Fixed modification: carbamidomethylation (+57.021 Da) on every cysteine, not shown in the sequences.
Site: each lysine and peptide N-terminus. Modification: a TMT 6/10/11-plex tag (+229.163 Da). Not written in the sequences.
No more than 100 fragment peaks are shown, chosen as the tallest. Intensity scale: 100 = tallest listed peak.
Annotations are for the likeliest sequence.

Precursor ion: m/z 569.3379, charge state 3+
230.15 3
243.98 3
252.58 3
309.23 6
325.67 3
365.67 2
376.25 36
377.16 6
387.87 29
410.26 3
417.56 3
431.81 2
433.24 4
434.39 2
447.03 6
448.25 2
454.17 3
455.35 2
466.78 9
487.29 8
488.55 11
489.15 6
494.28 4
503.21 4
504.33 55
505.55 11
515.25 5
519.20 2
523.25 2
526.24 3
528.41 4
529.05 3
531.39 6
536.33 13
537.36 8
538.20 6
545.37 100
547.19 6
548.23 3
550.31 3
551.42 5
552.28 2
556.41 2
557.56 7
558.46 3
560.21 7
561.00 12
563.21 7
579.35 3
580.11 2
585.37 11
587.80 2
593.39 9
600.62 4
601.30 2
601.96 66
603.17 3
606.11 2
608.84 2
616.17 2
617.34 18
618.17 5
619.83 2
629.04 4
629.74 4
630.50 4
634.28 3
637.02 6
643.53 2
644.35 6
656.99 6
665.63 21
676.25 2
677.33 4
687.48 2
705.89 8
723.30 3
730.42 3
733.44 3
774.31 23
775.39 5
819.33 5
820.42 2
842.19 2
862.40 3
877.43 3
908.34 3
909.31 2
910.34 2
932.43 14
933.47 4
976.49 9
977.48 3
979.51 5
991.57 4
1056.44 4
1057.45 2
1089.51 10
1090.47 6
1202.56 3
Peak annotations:
m/z 545.37: b7++
m/z 601.96: b8++
m/z 504.33: y2
m/z 376.25: y1
m/z 665.63: b9++
m/z 617.34: y3
m/z 536.33: b7-H2O++
m/z 488.55: b6++
m/z 1089.51: b7
m/z 976.49: b6
m/z 377.16: y1 13C
m/z 1090.47: b7 13C
m/z 618.17: y3 13C
m/z 733.44: b4
m/z 730.42: y4
m/z 862.40: b5
m/z 977.48: b6 13C
m/z 1202.56: b8
Call: VFEQENLLQK
Confidence in the match: 99%
Modified residues: only the fixed ones | Formula: C72[13C]8H130N16[15N]2O22 | Calculated monoisotopic mass: 1704.9816 Da | Intensity explained: 49% | Backbone bonds with an ion: 6 of 9 | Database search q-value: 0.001 | Protein's organism: Escherichia coli

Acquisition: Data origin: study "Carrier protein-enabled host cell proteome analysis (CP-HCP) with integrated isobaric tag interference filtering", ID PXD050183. Taxon: Escherichia coli. The proteins were cleaved with trypsin. The fragmentation method was CID, and the measurements were made on Orbitrap Fusion. Expect fragment mass errors of up to 0.5 m/z.